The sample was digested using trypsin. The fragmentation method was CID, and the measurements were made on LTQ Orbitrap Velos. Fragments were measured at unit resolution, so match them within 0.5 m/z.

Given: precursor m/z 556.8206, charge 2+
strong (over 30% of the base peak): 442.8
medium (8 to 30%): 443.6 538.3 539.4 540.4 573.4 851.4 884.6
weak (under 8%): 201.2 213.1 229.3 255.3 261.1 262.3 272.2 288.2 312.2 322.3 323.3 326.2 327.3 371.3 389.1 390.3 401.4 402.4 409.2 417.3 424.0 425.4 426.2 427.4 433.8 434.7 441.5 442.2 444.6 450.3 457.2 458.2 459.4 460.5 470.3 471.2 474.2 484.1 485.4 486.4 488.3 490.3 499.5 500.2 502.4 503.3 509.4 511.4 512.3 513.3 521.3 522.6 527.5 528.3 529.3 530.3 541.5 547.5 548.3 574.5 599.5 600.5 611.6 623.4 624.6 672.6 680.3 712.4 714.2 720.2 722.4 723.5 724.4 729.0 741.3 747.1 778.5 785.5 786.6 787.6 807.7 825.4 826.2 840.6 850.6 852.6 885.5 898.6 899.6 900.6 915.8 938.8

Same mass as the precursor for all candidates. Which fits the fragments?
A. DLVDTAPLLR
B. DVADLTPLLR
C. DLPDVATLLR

DLPDVATLLR, candidate C. Matched b and y ion counts: 11 for A, 8 for B and 17 for C.

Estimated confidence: 99%
Assigned peaks: y3 = 401.4; y4 = 502.4; y5 = 573.4; y6 = 672.6; y7 = 787.6; y8 = 884.6; y8 2+ = 442.8; b2 = 229.3; b3 = 326.2; b5 = 540.4; b7 = 712.4; b8 = 825.4; a2 = 201.2; a5 = 512.3; y3 iso1 = 402.4; y4 iso1 = 503.3; b5 iso1 = 541.5; y5 iso1 = 574.5; b8 iso1 = 826.2; y8 iso1 = 885.5